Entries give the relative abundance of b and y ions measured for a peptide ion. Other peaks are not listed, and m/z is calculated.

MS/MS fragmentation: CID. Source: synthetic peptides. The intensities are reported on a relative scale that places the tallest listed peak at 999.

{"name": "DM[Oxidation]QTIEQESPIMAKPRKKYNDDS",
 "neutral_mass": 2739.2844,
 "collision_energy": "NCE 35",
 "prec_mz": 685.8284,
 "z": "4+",
 "peaks": [[221.077,6,"y2"],[263.070,83,"b2"],[290.471,6,"y7³⁺"],[336.104,5,"y3"],[342.505,14,"y8³⁺"],[371.156,24,"y6²⁺"],[374.856,2,"y9³⁺"],[391.128,49,"b3"],[417.554,19,"y10³⁺"],[435.204,8,"y7²⁺"],[441.233,6,"y11³⁺"],[450.147,11,"y4"],[484.914,27,"y12³⁺"],[492.176,82,"b4"],[513.254,20,"y8²⁺"],[522.608,38,"y13³⁺"],[554.959,407,"y14³⁺"],[561.781,40,"y9²⁺"],[583.970,233,"y15³⁺"],[605.260,123,"b5"],[613.210,28,"y5"],[624.638,42,"b16³⁺"],[625.828,39,"y10²⁺"],[626.984,95,"y16³⁺"],[661.347,302,"y11²⁺"],[667.336,433,"b17³⁺"],[726.867,162,"y12²⁺"],[734.303,61,"b6"],[741.305,21,"y6"],[750.379,133,"y19³⁺"],[764.389,22,"b19³⁺"],[783.409,52,"y13²⁺"],[784.062,750,"y20³⁺"],[802.403,25,"b20³⁺"],[809.876,61,"b14²⁺"],[831.935,999,"y14²⁺"],[840.746,50,"b21³⁺"],[858.403,26,"b15²⁺"],[862.361,82,"b7"],[869.400,38,"y7"],[875.451,489,"y15²⁺"],[875.760,489,"y22³⁺"],[879.088,126,"b22³⁺"],[936.453,21,"b16²⁺"],[939.973,307,"y16²⁺"],[991.404,36,"b8"],[1000.501,29,"b17²⁺"],[1004.002,90,"y17²⁺"],[1025.501,13,"y8"],[1064.548,8,"b18²⁺"],[1068.523,116,"y18²⁺"],[1078.436,28,"b9"],[1122.554,9,"y9"],[1146.080,2,"b19²⁺"],[1203.101,3,"b20²⁺"],[1250.649,3,"y10"],[1260.615,1,"b21²⁺"],[1288.573,4,"b11"],[1318.128,1,"b22²⁺"],[1662.863,1,"y14"]]}

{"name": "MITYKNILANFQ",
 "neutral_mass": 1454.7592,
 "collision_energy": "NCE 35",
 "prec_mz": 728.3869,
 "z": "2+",
 "peaks": [[245.132,69,"b2"],[294.145,90,"y2"],[346.180,39,"b3"],[376.194,1,"b6²⁺"],[408.188,94,"y3"],[432.736,2,"b7²⁺"],[474.269,4,"y8²⁺"],[479.225,146,"y4"],[489.278,1,"b8²⁺"],[509.243,29,"b4"],[524.797,30,"b9²⁺"],[555.801,2,"y9²⁺"],[581.818,226,"b10²⁺"],[592.309,279,"y5"],[606.325,111,"y10²⁺"],[637.338,76,"b5"],[655.352,999,"b11²⁺"],[662.867,38,"y11²⁺"],[751.381,30,"b6"],[819.436,51,"y7"],[864.465,359,"b7"],[947.531,50,"y8"],[977.549,690,"b8"],[1048.586,510,"b9"],[1110.594,42,"y9"],[1162.629,263,"b10"],[1211.642,120,"y10"],[1309.697,105,"b11"],[1324.726,7,"y11"]]}

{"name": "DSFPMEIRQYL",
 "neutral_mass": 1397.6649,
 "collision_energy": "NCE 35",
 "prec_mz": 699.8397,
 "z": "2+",
 "peaks": [[203.066,2,"b2"],[295.165,40,"y2"],[350.135,23,"b3"],[411.229,16,"y6²⁺"],[423.224,22,"y3"],[447.187,20,"b4"],[476.750,9,"y7²⁺"],[525.276,999,"y8²⁺"],[552.761,48,"b9²⁺"],[578.228,47,"b5"],[579.325,267,"y4"],[598.810,431,"y9²⁺"],[634.292,722,"b10²⁺"],[642.326,16,"y10²⁺"],[692.409,110,"y5"],[707.271,12,"b6"],[820.355,114,"b7"],[821.452,119,"y6"],[952.492,34,"y7"],[976.456,65,"b8"],[1049.545,461,"y8"],[1104.514,94,"b9"],[1196.613,6,"y9"],[1267.578,10,"b10"],[1283.645,1,"y10"]]}

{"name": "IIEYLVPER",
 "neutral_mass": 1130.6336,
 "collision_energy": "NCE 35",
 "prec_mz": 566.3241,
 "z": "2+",
 "peaks": [[175.119,7,"y1"],[227.175,199,"b2"],[304.162,6,"y2"],[307.187,1,"y5²⁺"],[356.218,138,"b3"],[401.214,999,"y3"],[453.240,67,"y7²⁺"],[500.283,737,"y4"],[509.782,14,"y8²⁺"],[519.281,251,"b4"],[613.367,292,"y5"],[632.365,504,"b5"],[731.434,686,"b6"],[776.430,375,"y6"],[828.487,7,"b7"],[905.473,785,"y7"],[957.529,11,"b8"],[1018.557,15,"y8"]]}

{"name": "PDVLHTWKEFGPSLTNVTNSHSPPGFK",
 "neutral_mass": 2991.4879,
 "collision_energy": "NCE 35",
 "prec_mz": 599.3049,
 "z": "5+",
 "peaks": [[176.105,1,"y3²⁺"],[213.087,44,"b2"],[224.631,5,"y4²⁺"],[257.138,3,"y7³⁺"],[273.158,14,"y5²⁺"],[281.653,37,"b5²⁺"],[286.149,8,"y8³⁺"],[294.181,15,"y2"],[312.155,34,"b3"],[324.163,15,"y9³⁺"],[326.512,6,"b8³⁺"],[332.177,51,"b6²⁺"],[351.203,9,"y3"],[357.845,11,"y10³⁺"],[369.526,5,"b9³⁺"],[385.203,43,"y7²⁺"],[418.549,7,"b10³⁺"],[425.216,72,"b7²⁺"],[425.239,72,"b4"],[428.719,44,"y8²⁺"],[428.883,44,"y12³⁺"],[437.556,20,"b11³⁺"],[448.255,36,"y4"],[462.565,215,"y13³⁺"],[469.907,122,"b12³⁺"],[485.741,114,"y9²⁺"],[489.264,49,"b8²⁺"],[498.917,146,"b13³⁺"],[500.260,100,"y14³⁺"],[529.271,37,"y15³⁺"],[536.265,776,"y10²⁺"],[536.612,776,"b14³⁺"],[545.308,169,"y5"],[561.621,156,"y16³⁺"],[562.298,156,"b5"],[570.295,352,"b15³⁺"],[580.629,54,"y17³⁺"],[585.799,490,"y11²⁺"],[608.309,107,"b16³⁺"],[627.319,58,"b10²⁺"],[629.651,29,"y18³⁺"],[632.340,131,"y6"],[641.332,49,"b17³⁺"],[642.820,589,"y12²⁺"],[655.830,102,"b11²⁺"],[663.346,64,"b6"],[672.666,20,"y19³⁺"],[693.344,999,"y13²⁺"],[704.356,32,"b12²⁺"],[713.029,63,"b19³⁺"],[742.039,41,"b20³⁺"],[747.872,260,"b13²⁺"],[749.886,144,"y14²⁺"],[769.399,56,"y7"],[777.390,89,"y21³⁺"],[787.726,14,"b21³⁺"],[793.402,180,"y15²⁺"],[804.414,309,"b14²⁺"],[811.073,155,"y22³⁺"],[816.736,16,"b22³⁺"],[841.928,63,"y16²⁺"],[849.425,49,"b7"],[854.938,51,"b15²⁺"],[856.431,42,"y8"],[870.439,13,"y17²⁺"],[894.454,55,"y24³⁺"],[900.445,49,"b25³⁺"],[911.960,158,"b16²⁺"],[927.477,12,"y25³⁺"],[949.468,4,"b26³⁺"],[961.494,11,"b17²⁺"],[965.819,1,"y26³⁺"],[970.474,31,"y9"],[977.520,9,"b8"],[1008.495,7,"y19²⁺"],[1071.522,33,"y10"],[1072.542,13,"y20²⁺"],[1106.563,6,"b9"],[1165.582,3,"y21²⁺"],[1170.590,4,"y11"],[1181.085,1,"b21²⁺"],[1216.106,7,"y22²⁺"],[1224.601,1,"b22²⁺"],[1253.631,3,"b10"],[1284.633,1,"y12"],[1284.635,1,"y23²⁺"],[1310.653,1,"b11"],[1321.654,1,"b24²⁺"]]}

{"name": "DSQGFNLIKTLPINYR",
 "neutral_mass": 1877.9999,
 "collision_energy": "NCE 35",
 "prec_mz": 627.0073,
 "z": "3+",
 "peaks": [[203.066,2,"b2"],[331.125,6,"b3"],[331.685,88,"y5²⁺"],[338.182,2,"y2"],[388.227,5,"y6²⁺"],[438.751,2,"y7²⁺"],[452.225,18,"y3"],[502.264,21,"b9²⁺"],[502.798,21,"y8²⁺"],[535.215,9,"b5"],[552.788,94,"b10²⁺"],[565.309,21,"y4"],[609.330,706,"b11²⁺"],[615.882,18,"y10²⁺"],[649.258,4,"b6"],[662.362,999,"y5"],[672.904,6,"y11²⁺"],[714.398,5,"b13²⁺"],[746.438,15,"y12²⁺"],[762.342,4,"b7"],[771.420,16,"b14²⁺"],[774.948,71,"y13²⁺"],[775.446,71,"y6"],[838.978,14,"y14²⁺"],[875.426,18,"b8"],[876.494,20,"y7"],[882.494,1,"y15²⁺"],[1003.521,4,"b9"],[1004.589,4,"y8"],[1104.568,26,"b10"],[1217.652,33,"b11"]]}

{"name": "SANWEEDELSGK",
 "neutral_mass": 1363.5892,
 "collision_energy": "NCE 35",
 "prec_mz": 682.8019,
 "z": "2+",
 "peaks": [[204.134,36,"y2"],[273.119,111,"b3"],[291.166,158,"y3"],[324.664,6,"y6²⁺"],[389.185,4,"y7²⁺"],[404.250,110,"y4"],[459.199,206,"b4"],[533.293,84,"y5"],[546.746,30,"y9²⁺"],[588.241,142,"b5"],[603.767,999,"y10²⁺"],[639.286,57,"y11²⁺"],[648.320,211,"y6"],[717.284,56,"b6"],[777.362,449,"y7"],[832.311,62,"b7"],[906.405,832,"y8"],[961.353,48,"b8"],[1074.438,133,"b9"],[1092.484,436,"y9"],[1161.469,86,"b10"],[1206.527,107,"y10"],[1218.491,23,"b11"],[1277.564,1,"y11"]]}